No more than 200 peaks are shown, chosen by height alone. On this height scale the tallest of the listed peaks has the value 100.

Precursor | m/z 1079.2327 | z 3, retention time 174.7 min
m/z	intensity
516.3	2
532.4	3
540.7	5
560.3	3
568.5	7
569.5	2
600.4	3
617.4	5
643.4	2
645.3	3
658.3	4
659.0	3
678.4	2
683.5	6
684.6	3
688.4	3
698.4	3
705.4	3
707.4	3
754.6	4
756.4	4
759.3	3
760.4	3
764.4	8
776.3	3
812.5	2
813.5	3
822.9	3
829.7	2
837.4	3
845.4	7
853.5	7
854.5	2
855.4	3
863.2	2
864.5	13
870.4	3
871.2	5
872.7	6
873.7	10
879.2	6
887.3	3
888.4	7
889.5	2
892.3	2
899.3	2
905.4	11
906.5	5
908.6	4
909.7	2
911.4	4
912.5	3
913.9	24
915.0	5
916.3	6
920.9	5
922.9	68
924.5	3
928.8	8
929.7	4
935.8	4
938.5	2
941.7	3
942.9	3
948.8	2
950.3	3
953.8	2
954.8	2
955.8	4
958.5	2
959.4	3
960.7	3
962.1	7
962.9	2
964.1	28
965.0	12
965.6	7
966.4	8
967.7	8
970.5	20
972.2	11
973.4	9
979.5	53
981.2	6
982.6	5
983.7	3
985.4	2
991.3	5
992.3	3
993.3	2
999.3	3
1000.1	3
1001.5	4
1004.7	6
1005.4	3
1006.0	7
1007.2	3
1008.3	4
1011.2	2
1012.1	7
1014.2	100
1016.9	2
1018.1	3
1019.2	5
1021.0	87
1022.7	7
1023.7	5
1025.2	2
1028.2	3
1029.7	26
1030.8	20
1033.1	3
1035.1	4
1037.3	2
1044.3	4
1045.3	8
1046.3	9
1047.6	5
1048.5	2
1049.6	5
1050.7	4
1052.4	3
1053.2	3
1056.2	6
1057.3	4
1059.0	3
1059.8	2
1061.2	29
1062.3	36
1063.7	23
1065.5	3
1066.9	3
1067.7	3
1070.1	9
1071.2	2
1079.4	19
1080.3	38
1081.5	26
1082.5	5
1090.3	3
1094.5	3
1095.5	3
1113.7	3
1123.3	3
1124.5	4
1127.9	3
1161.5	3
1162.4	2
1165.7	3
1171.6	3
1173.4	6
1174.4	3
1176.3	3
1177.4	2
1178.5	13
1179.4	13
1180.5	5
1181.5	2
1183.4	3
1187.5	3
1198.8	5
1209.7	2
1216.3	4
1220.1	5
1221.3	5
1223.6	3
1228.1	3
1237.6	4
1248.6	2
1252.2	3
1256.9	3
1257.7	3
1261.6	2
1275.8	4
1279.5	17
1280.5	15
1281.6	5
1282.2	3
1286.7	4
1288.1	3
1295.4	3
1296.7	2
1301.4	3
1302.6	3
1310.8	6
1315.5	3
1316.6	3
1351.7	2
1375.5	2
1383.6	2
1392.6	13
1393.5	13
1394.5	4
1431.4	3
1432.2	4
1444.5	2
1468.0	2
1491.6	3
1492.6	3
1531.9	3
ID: SLAEDFAEQPIK(+229.16)DAVITVPAFFNQAER
Assignment confidence: good
Modifications: a TMT 6/10/11-plex tag on K12
Chemical formula: C144[13C]4H228N35[15N]O45
Theoretical neutral mass: 3234.6764 Da
Intensity explained: 30%
Bonds covered: 6 of 26
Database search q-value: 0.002
Protein: Hypoxia up-regulated protein 1 (Hyou1, Q9JKR6)
Measured neutral mass: 3234.676 Da
Assigned peaks:
1021.0	b17-NH3++ or b17-H2O++
922.9	b15++
979.5	b16++
1062.3	y9-NH3+
1029.7	b17++
913.9	b15-NH3++ or b15-H2O++
970.5	b16-NH3++ or b16-H2O++
1279.5	y11+
1280.5	y11+ isotope
1393.5	y12+ isotope
1392.6	y12+
1178.5	y10+
1070.1	b18-H2O++
764.4	y6+
991.3	b9+
992.3	b9+ isotope
863.2	b8+

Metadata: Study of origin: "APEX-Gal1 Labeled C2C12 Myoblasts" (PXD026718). The sample was taken from Mus musculus. Lysate methanol-precipitated, dissolved in urea, reduced with TCEP, alkylated with iodoacetamide, biotinylated proteins enriched on streptavidin beads, trypsin digested, TMT labeled and pooled; EASY PepMap RSLC C18 nanoLC on Orbitrap Fusion Tribrid. Digestion of the proteins employed trypsin. MS/MS on Orbitrap Fusion, fragmentation by CID. Fragments were measured at unit resolution, so match them within 0.5 m/z.